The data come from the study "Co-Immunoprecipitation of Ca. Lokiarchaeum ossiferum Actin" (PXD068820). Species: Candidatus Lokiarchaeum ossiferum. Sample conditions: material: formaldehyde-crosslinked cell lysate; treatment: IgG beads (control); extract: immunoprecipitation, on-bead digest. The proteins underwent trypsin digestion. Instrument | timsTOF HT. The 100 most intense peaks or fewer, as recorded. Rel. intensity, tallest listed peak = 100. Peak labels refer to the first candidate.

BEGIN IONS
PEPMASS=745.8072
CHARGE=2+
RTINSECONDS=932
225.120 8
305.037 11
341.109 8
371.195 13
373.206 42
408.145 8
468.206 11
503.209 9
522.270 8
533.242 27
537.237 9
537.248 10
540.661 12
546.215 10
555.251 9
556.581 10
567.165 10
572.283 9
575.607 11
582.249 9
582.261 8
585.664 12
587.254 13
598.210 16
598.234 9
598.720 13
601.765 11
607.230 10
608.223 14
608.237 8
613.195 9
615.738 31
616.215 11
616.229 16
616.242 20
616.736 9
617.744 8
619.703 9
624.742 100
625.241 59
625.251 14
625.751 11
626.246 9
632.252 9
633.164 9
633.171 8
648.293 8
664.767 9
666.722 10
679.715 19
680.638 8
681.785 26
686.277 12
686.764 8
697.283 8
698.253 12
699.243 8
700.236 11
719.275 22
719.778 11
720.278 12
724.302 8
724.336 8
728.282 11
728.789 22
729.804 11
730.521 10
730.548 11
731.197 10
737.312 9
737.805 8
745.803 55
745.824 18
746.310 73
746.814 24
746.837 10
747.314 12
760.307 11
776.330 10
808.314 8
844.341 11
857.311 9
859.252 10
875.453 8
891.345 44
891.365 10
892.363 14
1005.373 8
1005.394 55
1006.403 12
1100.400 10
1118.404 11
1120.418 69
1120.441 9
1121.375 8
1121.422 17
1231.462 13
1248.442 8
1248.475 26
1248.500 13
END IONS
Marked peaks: [(225.120, "b2-H2O"), (371.195, "b3"), (373.206, "y3"), (468.206, "b4-H2O"), (503.209, "y8²⁺"), (533.242, "y4"), (582.249, "b5-H2O"), (615.738, "y10-H2O²⁺"), (616.229, "y10-NH3²⁺"), (616.242, "y10-H2O²⁺ 13C"), (616.736, "y10-NH3²⁺ 13C"), (624.742, "y10²⁺"), (625.241, "y10²⁺ 13C"), (697.283, "b6-H2O"), (698.253, "b6-NH3"), (745.803, "precursor²⁺"), (746.310, "precursor²⁺ 13C"), (746.814, "precursor²⁺ 13C2"), (747.314, "precursor²⁺ 13C3"), (776.330, "y6"), (844.341, "b7"), (891.345, "y7"), (1005.394, "y8"), (1006.403, "y8 13C"), (1100.400, "b9-H2O"), (1118.404, "b9"), (1120.418, "y9"), (1121.422, "y9 13C"), (1231.462, "y10-NH3"), (1248.475, "y10")]
Call: EIQDNDENC(+57.02)PEK
Probability correct: 0.99
Alternatives: nothing close
Modifications: carbamidomethylation on C9
Monoisotopic mass: 1489.5991 Da
Matched intensity: 52%
Bonds covered: 8 of 11
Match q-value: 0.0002
Protein: DUF4332 domain-containing protein (NEF87_002450, A0ABY6HRN1)
Species: Candidatus Lokiarchaeum
Measured neutral mass: 1489.600 Da
Order not shown by the fragments: E1-I2, P10-K12